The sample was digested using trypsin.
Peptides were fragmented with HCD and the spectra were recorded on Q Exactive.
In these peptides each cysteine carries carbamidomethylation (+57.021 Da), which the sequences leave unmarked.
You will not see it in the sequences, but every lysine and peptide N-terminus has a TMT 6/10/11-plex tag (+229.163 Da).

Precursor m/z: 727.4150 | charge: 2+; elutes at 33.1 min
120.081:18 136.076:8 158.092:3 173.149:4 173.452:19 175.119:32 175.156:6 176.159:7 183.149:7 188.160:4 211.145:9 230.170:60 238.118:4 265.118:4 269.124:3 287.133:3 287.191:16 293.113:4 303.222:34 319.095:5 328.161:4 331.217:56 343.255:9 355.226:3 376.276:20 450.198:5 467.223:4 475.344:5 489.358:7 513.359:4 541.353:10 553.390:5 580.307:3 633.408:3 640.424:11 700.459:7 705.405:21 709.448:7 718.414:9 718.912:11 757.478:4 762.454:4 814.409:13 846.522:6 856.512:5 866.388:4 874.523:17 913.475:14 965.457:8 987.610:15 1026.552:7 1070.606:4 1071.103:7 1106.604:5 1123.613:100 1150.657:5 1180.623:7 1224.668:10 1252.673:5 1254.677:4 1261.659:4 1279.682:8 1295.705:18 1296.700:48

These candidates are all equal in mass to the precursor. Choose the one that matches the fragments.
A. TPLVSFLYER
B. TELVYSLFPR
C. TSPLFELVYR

A fits best. A count of matched b and y ions gives 12 for A, 3 for B and 3 for C.

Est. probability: 99%
Annotation: 175.12 [y1], 467.22 [y3], 580.31 [y4], 814.41 [y6], 913.48 [y7], 1026.55 [y8], 1123.61 [y9], 331.22 [b1], 541.35 [b3], 640.42 [b4], 874.52 [b6], 987.61 [b7], 158.09 [y1-17], 287.13 [y2-17], 450.20 [y3-17], 709.45 [b5-18], 856.51 [b6-18], 303.22 [a1], 513.36 [a3], 846.52 [a6], 718.41 [parent-18^2], 183.15 [PL-28 internal], 211.15 [PL internal], 265.12 [YE-28 internal], 293.11 [YE internal], 120.08 [immonium F], 136.08 [immonium Y], 230.17 [whole tag], 718.91 [parent-18^2 iso1]